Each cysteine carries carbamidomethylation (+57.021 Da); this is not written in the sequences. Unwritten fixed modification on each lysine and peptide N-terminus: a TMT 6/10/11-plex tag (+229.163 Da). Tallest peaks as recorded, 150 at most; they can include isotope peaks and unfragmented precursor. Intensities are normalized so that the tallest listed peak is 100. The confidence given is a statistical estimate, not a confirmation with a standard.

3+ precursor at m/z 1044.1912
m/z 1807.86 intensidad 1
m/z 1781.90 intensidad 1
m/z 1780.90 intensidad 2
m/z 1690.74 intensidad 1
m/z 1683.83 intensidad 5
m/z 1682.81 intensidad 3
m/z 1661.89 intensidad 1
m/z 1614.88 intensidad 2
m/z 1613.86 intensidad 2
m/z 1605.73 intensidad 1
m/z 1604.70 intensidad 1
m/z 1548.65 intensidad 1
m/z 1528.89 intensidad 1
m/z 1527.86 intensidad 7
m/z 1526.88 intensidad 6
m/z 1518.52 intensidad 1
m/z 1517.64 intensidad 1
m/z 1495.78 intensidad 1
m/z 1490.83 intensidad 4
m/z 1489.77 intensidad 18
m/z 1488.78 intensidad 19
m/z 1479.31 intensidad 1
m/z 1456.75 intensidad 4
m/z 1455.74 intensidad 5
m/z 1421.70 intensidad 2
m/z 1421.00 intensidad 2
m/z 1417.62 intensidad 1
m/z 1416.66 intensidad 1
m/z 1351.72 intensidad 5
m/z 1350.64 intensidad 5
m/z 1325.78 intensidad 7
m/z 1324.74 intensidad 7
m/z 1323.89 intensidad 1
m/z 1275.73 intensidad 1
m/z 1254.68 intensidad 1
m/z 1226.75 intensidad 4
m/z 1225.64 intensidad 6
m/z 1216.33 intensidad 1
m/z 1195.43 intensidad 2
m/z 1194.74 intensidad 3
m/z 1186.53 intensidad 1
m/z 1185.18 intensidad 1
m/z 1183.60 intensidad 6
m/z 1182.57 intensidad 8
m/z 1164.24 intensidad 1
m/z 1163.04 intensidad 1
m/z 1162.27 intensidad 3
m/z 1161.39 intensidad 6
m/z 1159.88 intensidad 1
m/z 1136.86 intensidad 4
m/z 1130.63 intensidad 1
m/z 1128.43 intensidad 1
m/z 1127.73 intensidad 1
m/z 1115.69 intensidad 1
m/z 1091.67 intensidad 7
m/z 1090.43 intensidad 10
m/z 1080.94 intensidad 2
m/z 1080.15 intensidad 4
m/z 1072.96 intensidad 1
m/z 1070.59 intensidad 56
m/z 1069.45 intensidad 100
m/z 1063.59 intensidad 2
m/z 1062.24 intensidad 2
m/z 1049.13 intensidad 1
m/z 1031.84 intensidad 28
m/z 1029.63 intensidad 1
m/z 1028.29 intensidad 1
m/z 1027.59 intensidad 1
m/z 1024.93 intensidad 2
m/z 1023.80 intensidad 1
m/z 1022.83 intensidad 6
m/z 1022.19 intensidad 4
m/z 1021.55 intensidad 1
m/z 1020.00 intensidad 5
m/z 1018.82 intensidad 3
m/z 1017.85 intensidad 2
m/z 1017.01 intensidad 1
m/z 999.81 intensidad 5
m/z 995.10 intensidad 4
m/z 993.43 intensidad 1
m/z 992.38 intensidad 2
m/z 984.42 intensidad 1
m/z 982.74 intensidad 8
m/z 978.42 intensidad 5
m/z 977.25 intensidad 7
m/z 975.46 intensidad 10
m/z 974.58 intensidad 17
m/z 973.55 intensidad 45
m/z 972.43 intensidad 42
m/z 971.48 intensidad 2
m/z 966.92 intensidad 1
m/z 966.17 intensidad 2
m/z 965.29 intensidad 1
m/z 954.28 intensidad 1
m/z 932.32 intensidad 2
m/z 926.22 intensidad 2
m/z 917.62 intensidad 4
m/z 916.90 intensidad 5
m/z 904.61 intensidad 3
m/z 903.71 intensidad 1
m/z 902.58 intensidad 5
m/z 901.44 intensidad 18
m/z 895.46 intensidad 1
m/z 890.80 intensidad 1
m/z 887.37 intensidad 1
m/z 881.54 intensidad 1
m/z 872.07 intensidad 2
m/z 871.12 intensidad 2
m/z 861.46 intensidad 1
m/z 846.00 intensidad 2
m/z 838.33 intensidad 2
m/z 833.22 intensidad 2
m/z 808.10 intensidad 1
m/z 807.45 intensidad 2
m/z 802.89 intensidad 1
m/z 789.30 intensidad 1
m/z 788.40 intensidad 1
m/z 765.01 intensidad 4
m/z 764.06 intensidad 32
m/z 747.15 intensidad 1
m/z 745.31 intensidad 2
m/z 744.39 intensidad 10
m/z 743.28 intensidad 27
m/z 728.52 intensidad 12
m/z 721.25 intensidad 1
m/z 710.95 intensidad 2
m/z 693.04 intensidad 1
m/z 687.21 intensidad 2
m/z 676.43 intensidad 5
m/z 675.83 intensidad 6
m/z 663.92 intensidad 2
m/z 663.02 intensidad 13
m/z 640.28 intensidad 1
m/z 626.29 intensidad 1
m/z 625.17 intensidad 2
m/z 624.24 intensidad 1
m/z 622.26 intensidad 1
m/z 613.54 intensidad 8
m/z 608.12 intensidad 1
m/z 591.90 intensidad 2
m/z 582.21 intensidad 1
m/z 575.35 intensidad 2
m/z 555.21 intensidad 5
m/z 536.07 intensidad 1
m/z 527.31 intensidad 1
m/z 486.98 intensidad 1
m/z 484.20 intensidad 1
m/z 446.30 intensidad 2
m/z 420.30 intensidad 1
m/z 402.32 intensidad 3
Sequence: TAPTSTIAPGVVMASS[+79.9663]PALPTQPAEEAAR, 0.98
PTMs: phosphorylation on S16; Formula: C129[13C]4H222N34[15N]O47PS; Monoisotopic mass: 3129.5620 Da; Precursor error: -3.3 ppm; Intensity explained: 56%; Backbone bonds with an ion: 12 of 28; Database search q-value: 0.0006; From protein: Cyclic AMP-responsive element-binding protein 1 (CREB1, P16220); Protein positions: 242-270; Residues whose order the peaks leave open: T1-A2, P3-I7, A8-V11, P17-A18, T21-Q22, P23-R29
Explained peaks: 743.28 -> y7 | 972.43 -> y9 | 1069.45 -> y10 | 1182.57 -> y11 | 591.90 -> y11²⁺ | 1350.64 -> y13 | 675.83 -> y13²⁺ | 402.32 -> b2 | 901.44 -> b7 | 1225.64 -> b11 | 1324.74 -> b12 | 663.02 -> b12²⁺ | 1455.74 -> b13 | 728.52 -> b13²⁺ | 1526.88 -> b14 | 764.06 -> b14²⁺ | 1613.86 -> b15 | 904.61 -> y18-H3PO4²⁺ | 1351.72 -> y28-H3PO4²⁺ | 1682.81 -> b16-H3PO4 | 982.74 -> b19-H3PO4²⁺ or y20-H3PO4²⁺ | 1031.84 -> y20²⁺ or b19²⁺ | 744.39 -> y7 13C | 902.58 -> b7 13C | 1070.59 -> y10 13C | 1183.60 -> y11 13C | 1226.75 -> b11 13C | 1325.78 -> b12 13C | 1456.75 -> b13 13C | 1527.86 -> b14 13C | 1614.88 -> b15 13C

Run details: Source organism: Homo sapiens. Recorded for this sample: strain: HEK293T; material: cells; extract: phosphopeptide enrichment (Fe-NTA); fraction: 6. The digest was prepared with trypsin. Note that the data were acquired on Orbitrap Fusion Lumos with CID fragmentation. Fragment tolerance: 0.5 m/z.